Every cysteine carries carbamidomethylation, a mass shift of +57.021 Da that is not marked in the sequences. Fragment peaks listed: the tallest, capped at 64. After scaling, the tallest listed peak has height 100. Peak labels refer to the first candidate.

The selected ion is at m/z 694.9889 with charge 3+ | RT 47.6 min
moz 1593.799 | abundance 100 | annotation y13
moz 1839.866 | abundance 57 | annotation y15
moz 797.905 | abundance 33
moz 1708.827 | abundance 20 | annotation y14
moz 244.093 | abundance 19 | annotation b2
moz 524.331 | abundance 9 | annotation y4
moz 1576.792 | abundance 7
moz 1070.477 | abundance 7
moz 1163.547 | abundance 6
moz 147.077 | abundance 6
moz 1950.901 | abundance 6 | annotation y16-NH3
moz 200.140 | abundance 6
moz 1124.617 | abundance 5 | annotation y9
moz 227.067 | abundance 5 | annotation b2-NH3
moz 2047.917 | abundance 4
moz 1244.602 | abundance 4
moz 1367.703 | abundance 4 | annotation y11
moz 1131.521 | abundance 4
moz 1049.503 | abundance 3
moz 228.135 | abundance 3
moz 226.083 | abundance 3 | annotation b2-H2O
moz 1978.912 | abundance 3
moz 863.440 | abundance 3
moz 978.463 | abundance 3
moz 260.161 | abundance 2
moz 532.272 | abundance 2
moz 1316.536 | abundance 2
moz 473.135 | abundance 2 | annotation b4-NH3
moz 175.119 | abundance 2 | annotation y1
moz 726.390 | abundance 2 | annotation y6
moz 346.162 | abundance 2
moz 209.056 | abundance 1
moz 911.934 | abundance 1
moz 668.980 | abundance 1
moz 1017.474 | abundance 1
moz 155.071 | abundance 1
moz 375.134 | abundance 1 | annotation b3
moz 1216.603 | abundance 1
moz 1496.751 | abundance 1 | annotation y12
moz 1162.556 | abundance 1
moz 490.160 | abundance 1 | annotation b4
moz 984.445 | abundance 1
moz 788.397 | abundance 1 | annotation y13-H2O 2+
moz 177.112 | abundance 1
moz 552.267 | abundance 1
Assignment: DQMDPEQDREISDHVLR
Posterior probability: 99%
Close rivals: none
Molecular formula: C84H135N27O33S; Theoretical neutral mass: 2081.9436 Da; Error: +0.6 ppm; Intensity explained: 68%; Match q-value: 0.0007; Protein match: DNA replication licensing factor MCM3 (MCM3, P25205); Location: 487-503; Organism: Homo sapiens; Precursor neutral mass: 2081.945 Da

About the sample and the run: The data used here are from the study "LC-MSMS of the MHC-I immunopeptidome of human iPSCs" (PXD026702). The sample was taken from Homo sapiens. Experimental condition: strain: Fibro-iPSC; material: cells; treatment: untreated; extract: MHC class I immunoprecipitation (W6/32). Prep note: protease digestion skipped. Mass spectrometer: Q Exactive HF.